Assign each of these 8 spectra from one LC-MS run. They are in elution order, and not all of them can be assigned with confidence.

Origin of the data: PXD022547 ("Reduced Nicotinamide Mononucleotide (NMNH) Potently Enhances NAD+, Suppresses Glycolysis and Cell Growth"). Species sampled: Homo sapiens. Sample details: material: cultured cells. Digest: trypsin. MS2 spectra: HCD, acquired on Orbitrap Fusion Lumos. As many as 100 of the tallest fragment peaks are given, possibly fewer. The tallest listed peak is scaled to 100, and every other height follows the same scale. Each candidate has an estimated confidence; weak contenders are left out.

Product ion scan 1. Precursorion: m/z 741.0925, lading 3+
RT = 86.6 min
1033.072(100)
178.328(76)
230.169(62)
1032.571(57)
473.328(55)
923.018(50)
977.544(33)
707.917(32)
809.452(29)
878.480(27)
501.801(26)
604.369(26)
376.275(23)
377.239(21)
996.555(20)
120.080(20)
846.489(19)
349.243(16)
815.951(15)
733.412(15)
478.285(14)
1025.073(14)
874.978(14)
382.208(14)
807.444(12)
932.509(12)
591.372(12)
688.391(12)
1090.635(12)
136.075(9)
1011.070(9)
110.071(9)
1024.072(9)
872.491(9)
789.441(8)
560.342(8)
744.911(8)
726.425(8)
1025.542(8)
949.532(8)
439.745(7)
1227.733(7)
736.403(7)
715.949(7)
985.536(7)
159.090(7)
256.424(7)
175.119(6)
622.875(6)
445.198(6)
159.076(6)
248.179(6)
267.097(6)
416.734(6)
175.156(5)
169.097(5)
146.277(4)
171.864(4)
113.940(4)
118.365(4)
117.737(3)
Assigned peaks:
376.275,y1
473.328,y2
604.369,y3
733.412,y4
846.489,y5
501.801,y6^2+
707.917,y10^2+
815.951,y12^2+
872.491,y13^2+
923.018,y14^2+
377.239,b1
478.285,b2
591.372,b3
807.444,b5
878.480,b6
977.544,b7
1090.635,b8
688.391,b10^2+
809.452,b12^2+
874.978,b13^2+
789.441,b5-H2O
349.243,a1
120.080,imm. F
230.169,cleaved tag
Rank 1: [TMT6plex]-FTISEAVLERLEMPK[TMT6plex] - confident, 99%
Cleavages seen: 13 of 14
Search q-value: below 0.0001
Neutral mass: 2220.256 Da

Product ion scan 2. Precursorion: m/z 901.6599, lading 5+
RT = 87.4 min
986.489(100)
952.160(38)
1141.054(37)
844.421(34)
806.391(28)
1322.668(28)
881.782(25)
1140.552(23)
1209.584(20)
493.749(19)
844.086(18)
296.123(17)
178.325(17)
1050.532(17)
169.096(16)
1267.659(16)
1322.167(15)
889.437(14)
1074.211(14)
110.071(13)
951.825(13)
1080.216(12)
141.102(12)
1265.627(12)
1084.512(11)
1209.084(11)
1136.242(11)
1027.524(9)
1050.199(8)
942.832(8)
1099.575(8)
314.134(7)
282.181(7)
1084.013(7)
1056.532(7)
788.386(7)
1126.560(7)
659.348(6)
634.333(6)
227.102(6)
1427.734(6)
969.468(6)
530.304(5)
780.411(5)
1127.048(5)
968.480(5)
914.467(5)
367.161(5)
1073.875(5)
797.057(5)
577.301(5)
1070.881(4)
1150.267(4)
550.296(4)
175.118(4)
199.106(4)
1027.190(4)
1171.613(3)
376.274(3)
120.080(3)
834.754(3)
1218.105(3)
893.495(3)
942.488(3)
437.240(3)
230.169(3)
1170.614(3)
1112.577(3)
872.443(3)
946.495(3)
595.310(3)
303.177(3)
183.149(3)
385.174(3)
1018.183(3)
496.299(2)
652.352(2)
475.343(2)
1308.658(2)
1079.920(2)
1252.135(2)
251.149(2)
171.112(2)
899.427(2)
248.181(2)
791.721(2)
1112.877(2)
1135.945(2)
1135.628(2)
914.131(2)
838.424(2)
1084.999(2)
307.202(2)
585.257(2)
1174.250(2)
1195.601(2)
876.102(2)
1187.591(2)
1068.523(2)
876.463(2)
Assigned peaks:
175.118,y1
303.177,y2
530.304,y4
659.348,y5
788.386,y6
889.437,y7
986.489,y8
493.749,y8^2+
1099.575,y9
550.296,y9^2+
1170.614,y10
1267.659,y11
634.333,y11^2+
1308.658,y35^3+
652.352,b4
780.411,b5
893.495,b6
1135.628,b8
1084.013,b17^2+
1140.552,b18^2+
1209.084,b19^2+
806.391,b19^3+
1265.627,b20^2+
844.086,b20^3+
1322.167,b21^2+
881.782,b21^3+
914.131,b22^3+
951.825,b23^3+
1027.190,b25^3+
968.480,y8-H2O
969.468,y8-NH3
577.301,y10-NH3^2+
876.463,b6-NH3
141.102,internal-AP-CO
169.096,internal-AP
171.112,internal-GL
199.106,internal-PT
227.102,internal-PE
251.149,internal-LH
282.181,internal-PAL
296.123,internal-PES-H2O
314.134,internal-PES
385.174,internal-PESA
437.240,internal-PLPE
595.310,internal-PLPESA
110.071,imm. H
230.169,cleaved tag
844.421,b20^3+ M+1
914.467,b22^3+ M+1
952.160,b23^3+ M+1
1027.524,b25^3+ M+1
1084.512,b17^2+ M+1
1141.054,b18^2+ M+1
1171.613,y10 M+1
1209.584,b19^2+ M+1
1322.668,b21^2+ M+1
Rank 1: [TMT6plex]-TSYAQLLEEC[Carbamidomethyl]PRDETSGLHLLPLPESAPALPTEEQVQR - confident, 99%
Cleavages seen: 23 of 37
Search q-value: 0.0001
Neutral mass: 4503.263 Da

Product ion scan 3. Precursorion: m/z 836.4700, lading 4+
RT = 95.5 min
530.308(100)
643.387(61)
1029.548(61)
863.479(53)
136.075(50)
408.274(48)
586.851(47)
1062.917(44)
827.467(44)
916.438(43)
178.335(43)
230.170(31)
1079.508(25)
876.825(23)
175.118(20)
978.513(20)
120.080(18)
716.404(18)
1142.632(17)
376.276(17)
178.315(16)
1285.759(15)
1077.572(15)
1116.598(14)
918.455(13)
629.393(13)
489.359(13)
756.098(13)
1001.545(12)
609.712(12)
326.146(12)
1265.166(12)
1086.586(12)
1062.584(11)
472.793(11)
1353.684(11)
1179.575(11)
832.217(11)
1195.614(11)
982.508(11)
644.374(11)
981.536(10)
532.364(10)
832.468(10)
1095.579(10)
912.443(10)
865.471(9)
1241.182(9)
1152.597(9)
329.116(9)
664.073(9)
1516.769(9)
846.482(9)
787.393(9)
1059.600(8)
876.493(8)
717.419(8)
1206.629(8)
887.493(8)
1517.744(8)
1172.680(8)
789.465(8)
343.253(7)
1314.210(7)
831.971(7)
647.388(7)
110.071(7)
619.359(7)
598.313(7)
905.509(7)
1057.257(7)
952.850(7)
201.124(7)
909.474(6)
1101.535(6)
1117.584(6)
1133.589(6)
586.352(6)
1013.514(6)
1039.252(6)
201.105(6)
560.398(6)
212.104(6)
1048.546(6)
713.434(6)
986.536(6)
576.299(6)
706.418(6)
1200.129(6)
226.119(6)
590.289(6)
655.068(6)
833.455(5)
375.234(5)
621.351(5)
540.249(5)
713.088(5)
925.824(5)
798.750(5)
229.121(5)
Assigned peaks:
175.118,y1
375.234,y3
619.359,y5
716.404,y6
863.479,y7
978.513,y8
1077.572,y9
1206.629,y10
1353.684,y11
1516.769,y12
1029.548,y15^2+
1142.632,y17^2+
1200.129,y18^2+
343.253,b1
408.274,b3^2+
472.793,b4^2+
1059.600,b5
530.308,b5^2+
1172.680,b6
586.851,b6^2+
1285.759,b7
643.387,b7^2+
609.712,b10^3+
664.073,b11^3+
713.088,b12^3+
756.098,b13^3+
827.467,b15^3+
1314.210,b16^2+
876.493,b16^3+
831.971,p-H2O^4+
832.217,p-NH3^4+
201.124,internal-VT
120.080,imm. F
136.075,imm. Y
230.170,cleaved tag
832.468,p-NH3^4+ M+1
876.825,b16^3+ M+1
Rank 1: [TMT6plex]-LK[TMT6plex]DEDLLPSK[TMT6plex]YFEVDFPMIVTR - confident, 99%
Cleavages seen: 16 of 21
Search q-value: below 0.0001
Neutral mass: 3341.851 Da

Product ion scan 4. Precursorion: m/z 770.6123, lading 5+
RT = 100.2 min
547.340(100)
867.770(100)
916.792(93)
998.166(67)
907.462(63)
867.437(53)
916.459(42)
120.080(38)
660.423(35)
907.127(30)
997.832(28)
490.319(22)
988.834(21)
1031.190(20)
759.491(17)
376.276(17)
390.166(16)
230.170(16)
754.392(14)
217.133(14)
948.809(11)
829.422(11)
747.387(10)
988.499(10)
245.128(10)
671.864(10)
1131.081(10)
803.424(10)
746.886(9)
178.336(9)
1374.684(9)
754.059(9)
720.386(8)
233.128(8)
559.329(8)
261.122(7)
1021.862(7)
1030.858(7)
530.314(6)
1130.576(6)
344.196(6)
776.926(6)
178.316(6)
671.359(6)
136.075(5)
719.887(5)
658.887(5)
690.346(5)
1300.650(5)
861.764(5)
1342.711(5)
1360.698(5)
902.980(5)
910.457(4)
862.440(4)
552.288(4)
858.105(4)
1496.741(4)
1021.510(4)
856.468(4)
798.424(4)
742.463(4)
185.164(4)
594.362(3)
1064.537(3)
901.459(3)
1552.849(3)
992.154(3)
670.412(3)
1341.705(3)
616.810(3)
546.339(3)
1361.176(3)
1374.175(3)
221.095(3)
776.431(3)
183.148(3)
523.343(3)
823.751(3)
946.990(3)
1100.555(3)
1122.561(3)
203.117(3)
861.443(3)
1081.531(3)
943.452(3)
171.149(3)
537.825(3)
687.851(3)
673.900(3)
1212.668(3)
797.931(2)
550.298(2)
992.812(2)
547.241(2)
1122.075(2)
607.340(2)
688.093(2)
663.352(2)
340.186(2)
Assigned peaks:
376.276,y1
490.319,y2
547.340,y3
660.423,y4
759.491,y5
559.329,b3
552.288,b7^2+
616.810,b8^2+
690.346,b9^2+
746.886,b10^2+
803.424,b11^2+
902.980,b13^2+
1130.576,b17^2+
754.059,b17^3+
829.422,b19^3+
1300.650,b20^2+
867.437,b20^3+
1374.175,b21^2+
916.459,b21^3+
948.809,b22^3+
997.832,b23^3+
1030.858,b24^3+
530.314,y3-NH3
742.463,y5-NH3
1122.075,b17-NH3^2+
344.196,internal-PFV
120.080,imm. F
230.170,cleaved tag
747.387,b10^2+ M+1
754.392,b17^3+ M+1
867.770,b20^3+ M+1
916.792,b21^3+ M+1
998.166,b23^3+ M+1
1031.190,b24^3+ M+1
1131.081,b17^2+ M+1
1374.684,b21^2+ M+1
Rank 1: [TMT6plex]-TLDSWRDEFLIQASPRDPENFPFVVLGNK[TMT6plex] - confident, 99%
Cleavages seen: 18 of 28
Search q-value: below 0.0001
Neutral mass: 3848.025 Da

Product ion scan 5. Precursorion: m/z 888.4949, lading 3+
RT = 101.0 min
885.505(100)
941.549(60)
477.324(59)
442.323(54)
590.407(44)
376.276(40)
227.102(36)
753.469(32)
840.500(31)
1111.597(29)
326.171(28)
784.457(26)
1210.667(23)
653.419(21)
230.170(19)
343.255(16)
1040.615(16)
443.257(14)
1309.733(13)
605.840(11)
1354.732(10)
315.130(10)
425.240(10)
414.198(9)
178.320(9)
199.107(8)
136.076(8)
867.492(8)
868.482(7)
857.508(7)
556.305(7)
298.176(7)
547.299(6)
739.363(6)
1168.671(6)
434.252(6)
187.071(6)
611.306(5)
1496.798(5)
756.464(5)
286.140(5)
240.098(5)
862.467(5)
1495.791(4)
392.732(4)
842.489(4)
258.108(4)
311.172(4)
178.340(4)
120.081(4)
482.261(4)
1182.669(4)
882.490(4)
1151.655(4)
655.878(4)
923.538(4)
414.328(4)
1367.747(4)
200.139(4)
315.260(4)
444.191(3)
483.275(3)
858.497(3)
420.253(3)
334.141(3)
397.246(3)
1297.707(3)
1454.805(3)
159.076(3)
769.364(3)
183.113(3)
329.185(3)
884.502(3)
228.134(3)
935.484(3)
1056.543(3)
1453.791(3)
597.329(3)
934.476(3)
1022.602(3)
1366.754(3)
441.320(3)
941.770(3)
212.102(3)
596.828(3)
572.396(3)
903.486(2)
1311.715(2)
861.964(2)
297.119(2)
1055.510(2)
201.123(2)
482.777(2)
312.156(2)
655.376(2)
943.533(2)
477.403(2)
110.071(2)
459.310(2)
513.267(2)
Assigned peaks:
376.276,y1
477.324,y2
590.407,y3
753.469,y4
840.500,y5
941.549,y6
1040.615,y7
1168.671,y8
1297.707,y9
1354.732,y10
1453.791,y11
343.255,b1
442.323,b2
653.419,b4
784.457,b5
885.505,b6
1111.597,b8
1210.667,b9
1309.733,b10
1366.754,b11
1495.791,b12
459.310,y2-H2O
572.396,y3-H2O
923.538,y6-H2O
1022.602,y7-H2O
1151.655,y8-NH3
867.492,b6-H2O
868.482,b6-NH3
315.260,a1
414.328,a2
756.464,a5
857.508,a6
1182.669,a9
882.490,p-H2O^3+
159.076,internal-GE-CO
183.113,internal-VT-H2O
187.071,internal-GE
199.107,internal-TP
200.139,internal-QV-CO
201.123,internal-VT
212.102,internal-PN
227.102,internal-PE
228.134,internal-QV
240.098,internal-EQ-H2O
258.108,internal-EQ
286.140,internal-VGE
297.119,internal-GEQ-H2O
311.172,internal-VPN
315.130,internal-GEQ
326.171,internal-PEV
414.198,internal-VGEQ
425.240,internal-PEVV
444.191,internal-PNMT
482.261,internal-PEVVG
611.306,internal-PEVVGE
136.076,imm. Y
230.170,cleaved tag
1367.747,b11 M+1
1454.805,y11 M+1
1496.798,b12 M+1
Rank 1: [TMT6plex]-LVPNMTPEVVGEQVTSYLTK[TMT6plex] - confident, 99%
Cleavages seen: 17 of 19
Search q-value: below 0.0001
Neutral mass: 2662.463 Da

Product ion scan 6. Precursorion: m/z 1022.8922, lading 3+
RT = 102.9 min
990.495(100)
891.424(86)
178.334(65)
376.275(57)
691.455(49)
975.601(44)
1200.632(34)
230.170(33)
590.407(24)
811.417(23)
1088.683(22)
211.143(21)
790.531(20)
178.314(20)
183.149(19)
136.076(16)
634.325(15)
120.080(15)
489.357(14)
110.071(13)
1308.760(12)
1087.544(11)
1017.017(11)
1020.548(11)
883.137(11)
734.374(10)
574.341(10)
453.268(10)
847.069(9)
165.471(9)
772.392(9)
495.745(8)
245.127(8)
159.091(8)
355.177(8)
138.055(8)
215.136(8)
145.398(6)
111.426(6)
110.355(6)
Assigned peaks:
376.275,y1
489.357,y2
590.407,y3
691.455,y4
790.531,y5
975.601,y7
1088.683,y8
1308.760,y10
634.325,b3
891.424,b6
990.495,b7
1087.544,b8
1200.632,b9
183.149,internal-PL-CO
211.143,internal-PL
453.268,internal-PLIE
136.076,imm. Y
230.170,cleaved tag
Rank 1: [TMT6plex]-MC[Carbamidomethyl]LAADVPLIESGTAGYLGQVTTIK[TMT6plex] - confident, 99%
Cleavages seen: 13 of 24
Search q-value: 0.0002
Neutral mass: 3065.655 Da

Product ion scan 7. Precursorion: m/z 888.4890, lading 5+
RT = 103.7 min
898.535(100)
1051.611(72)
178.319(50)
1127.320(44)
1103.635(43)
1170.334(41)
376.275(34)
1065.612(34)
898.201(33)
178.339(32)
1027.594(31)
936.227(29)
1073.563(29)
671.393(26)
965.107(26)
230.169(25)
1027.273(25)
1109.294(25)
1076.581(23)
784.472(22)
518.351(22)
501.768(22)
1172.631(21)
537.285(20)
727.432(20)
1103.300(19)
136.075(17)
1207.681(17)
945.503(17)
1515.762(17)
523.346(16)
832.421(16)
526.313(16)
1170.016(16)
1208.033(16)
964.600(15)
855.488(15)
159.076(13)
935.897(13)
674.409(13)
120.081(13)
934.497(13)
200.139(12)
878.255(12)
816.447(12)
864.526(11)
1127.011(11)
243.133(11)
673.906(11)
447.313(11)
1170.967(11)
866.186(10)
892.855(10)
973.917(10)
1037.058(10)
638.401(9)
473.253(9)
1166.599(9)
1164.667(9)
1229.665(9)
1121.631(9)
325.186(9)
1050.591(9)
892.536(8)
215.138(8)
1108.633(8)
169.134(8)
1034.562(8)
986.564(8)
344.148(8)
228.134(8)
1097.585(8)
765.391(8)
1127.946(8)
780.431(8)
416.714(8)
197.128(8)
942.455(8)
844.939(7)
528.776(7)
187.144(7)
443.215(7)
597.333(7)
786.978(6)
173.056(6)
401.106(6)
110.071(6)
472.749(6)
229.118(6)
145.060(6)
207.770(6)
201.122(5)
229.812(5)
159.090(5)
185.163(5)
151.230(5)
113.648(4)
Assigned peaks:
376.275,y1
447.313,y2
518.351,y3
864.526,y12^2+
986.564,y14^2+
1121.631,y27^3+
671.393,b5
784.472,b6
1076.581,b8
136.075,imm. Y
230.169,cleaved tag
Rank 1: [TMT6plex]-AEVAAIYEPPQIGTQNSLELLEDPK[TMT6plex]AEVVDEIAAK[TMT6plex] - possible, 60%
Neutral mass: 4437.409 Da

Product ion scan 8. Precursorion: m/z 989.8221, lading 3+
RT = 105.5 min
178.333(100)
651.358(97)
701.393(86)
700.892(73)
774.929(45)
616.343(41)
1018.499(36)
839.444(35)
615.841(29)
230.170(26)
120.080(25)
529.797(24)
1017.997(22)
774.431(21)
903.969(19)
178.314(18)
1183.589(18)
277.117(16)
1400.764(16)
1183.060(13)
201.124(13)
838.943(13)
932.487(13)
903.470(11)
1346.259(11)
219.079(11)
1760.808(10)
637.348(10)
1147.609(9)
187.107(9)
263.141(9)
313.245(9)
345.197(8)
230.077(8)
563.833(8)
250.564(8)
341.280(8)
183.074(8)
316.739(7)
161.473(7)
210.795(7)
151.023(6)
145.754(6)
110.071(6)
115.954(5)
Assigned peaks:
263.141,y2
345.197,b1
529.797,b6^2+
615.841,b8^2+
651.358,b9^2+
1400.764,b10
700.892,b10^2+
774.431,b11^2+
838.943,b12^2+
903.470,b13^2+
1017.997,b16^2+
230.077,internal-GGD
120.080,imm. F
230.170,cleaved tag
616.343,b8^2+ M+1
701.393,b10^2+ M+1
903.969,b13^2+ M+1
1018.499,b16^2+ M+1
Rank 1: [TMT6plex]-DK[TMT6plex]PSGDTAAVFEEGGDVDDLLDMI - probable, 90%
Cleavages seen: 10 of 23
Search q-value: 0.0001
Neutral mass: 2966.444 Da